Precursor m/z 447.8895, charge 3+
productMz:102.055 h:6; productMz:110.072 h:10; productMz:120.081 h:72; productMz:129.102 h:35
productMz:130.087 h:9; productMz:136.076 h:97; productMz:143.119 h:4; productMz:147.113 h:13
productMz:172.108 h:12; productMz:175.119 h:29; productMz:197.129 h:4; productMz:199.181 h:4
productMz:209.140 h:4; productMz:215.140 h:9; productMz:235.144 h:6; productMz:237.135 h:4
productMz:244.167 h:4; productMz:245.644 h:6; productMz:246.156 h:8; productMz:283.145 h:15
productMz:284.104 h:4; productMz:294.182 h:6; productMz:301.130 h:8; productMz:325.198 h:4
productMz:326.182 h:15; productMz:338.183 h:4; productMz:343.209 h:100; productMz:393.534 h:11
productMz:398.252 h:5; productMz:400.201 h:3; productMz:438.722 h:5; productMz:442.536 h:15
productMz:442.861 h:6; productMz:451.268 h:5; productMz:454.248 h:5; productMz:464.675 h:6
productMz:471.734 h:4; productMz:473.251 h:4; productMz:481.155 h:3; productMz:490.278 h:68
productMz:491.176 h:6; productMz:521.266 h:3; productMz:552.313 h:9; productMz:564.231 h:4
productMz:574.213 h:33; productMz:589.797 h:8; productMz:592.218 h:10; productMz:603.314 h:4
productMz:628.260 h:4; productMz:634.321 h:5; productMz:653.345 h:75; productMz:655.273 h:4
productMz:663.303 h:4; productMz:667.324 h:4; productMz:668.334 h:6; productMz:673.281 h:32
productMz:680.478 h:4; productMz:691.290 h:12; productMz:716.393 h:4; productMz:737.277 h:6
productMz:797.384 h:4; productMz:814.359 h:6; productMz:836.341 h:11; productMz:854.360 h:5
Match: YHVKDEEFFK, almost certain
Theoretical neutral mass: 1340.6401 Da; Matched intensity: 32%; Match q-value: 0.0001; Neutral mass: 1340.647 Da; Stretches of unproven order: D5-F8
Annotated peaks: 102.055 imm. E, 110.072 imm. H, 120.081 imm. F, 129.102 y1-H2O, 130.087 y1-NH3, 136.076 imm. Y, 147.113 y1, 294.182 y2, 301.130 b2, 393.534 y9+++, 400.201 b3, 471.734 y7++, 521.266 y8++, 589.797 y9++, 814.359 y6

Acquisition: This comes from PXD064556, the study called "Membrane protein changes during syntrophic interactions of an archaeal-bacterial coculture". Species listed for the study: Nitratidesulfovibrio vulgaris str. Hildenborough and Methanococcus maripaludis S2. Conditions of this sample: treatment: monoculture; material: whole cells; medium: CCMA medium, anaerobic, 37 °C; time: stationary phase. Digest: trypsin. Spectra were acquired by HCD fragmentation; the instrument was Orbitrap Exploris 480.